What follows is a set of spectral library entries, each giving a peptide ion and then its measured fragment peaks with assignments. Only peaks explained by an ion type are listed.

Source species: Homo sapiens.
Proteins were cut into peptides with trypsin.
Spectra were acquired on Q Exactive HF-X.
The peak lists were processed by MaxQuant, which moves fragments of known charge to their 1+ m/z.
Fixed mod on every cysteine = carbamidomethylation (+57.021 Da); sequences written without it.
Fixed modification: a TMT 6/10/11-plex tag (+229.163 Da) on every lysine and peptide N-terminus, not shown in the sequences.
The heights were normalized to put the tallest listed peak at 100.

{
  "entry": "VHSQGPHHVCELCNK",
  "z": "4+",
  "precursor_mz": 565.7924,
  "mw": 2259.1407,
  "mass_to_charge": [110.0715, 133.0433, 230.1709, 329.2394, 376.2767, 466.2982, 490.3199, 650.3515, 738.4123, 944.5289, 972.5242, 1081.5883, 1109.5828, 1180.6569, 1208.6521, 1340.6877, 1368.6832, 1469.7332, 1497.7266],
  "intensity": [81, 22, 100, 12, 29, 10, 38, 32, 13, 36, 57, 50, 54, 11, 24, 11, 18, 8, 21],
  "assignment": ["imm. H", "imm. C(cam)", "tag ion", "b1+", "y1+", "b2+", "y2+", "y3+", "b5+", "a7+", "b7+", "a8+", "b8+", "a9+", "b9+", "a10+", "b10+", "a11+", "b11+"]
}
Estimated probability: 99%